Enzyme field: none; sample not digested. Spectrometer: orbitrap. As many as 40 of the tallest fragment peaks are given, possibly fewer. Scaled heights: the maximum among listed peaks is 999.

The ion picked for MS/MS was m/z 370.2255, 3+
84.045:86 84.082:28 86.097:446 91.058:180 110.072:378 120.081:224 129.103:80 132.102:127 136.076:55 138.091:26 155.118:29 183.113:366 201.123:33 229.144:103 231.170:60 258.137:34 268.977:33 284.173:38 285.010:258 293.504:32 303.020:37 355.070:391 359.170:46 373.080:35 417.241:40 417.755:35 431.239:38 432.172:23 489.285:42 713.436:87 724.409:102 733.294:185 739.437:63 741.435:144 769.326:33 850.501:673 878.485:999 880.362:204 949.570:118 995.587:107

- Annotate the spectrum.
  y(1) 132.102
y(2) 231.170
b(3) 359.170
b(4)++ 258.137
b(6) 741.435
b(7) 878.485
b(8)++ 489.285
b(6)-NH3 724.409
b(7)-NH3++ 431.239
a(6) 713.436
a(7) 850.501
imm(L/I) 86.097
imm(H) 110.072

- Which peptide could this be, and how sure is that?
  SRDRLIHVL
Estimated confidence: 99%

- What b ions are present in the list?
  b3, b4, b6, b7 and b8.